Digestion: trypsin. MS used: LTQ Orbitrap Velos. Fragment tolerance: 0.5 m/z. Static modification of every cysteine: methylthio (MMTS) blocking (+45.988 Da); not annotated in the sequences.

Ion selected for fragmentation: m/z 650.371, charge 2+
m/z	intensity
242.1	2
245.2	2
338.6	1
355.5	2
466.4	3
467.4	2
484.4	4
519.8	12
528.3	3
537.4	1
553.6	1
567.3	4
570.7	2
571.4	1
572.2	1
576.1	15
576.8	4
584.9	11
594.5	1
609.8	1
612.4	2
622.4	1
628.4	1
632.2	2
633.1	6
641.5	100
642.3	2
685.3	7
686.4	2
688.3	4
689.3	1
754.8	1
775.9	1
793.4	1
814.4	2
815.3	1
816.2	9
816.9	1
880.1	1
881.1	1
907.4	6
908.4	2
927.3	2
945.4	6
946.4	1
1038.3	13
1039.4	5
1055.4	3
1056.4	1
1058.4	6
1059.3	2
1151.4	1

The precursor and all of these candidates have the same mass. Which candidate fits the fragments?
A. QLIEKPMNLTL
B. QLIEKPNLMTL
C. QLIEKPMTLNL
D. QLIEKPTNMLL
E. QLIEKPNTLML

Answer D: QLIEKPTNMLL. Matching the b and y ions to the spectrum gives 9 for A, 9 for B, 9 for C, 12 for D and 10 for E.

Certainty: near certain, 99%
Peak assignments: 688.3 = y6+, 816.2 = y7+, 945.4 = y8+, 1058.4 = y9+, 484.4 = b4+, 1055.4 = b9+, 528.3 = b9++, 584.9 = b10++, 466.4 = b4-H2O+, 907.4 = b8-NH3+, 1038.3 = b9-NH3+, 519.8 = b9-NH3++ or b9-H2O++, 576.1 = b10-H2O++ or b10-NH3++, 641.5 = parent-H2O++, 689.3 = y6+ iso1, 908.4 = b8-NH3+ iso1, 946.4 = y8+ iso1, 1039.4 = b9-NH3+ iso1, 1056.4 = b9+ iso1, 1059.3 = y9+ iso1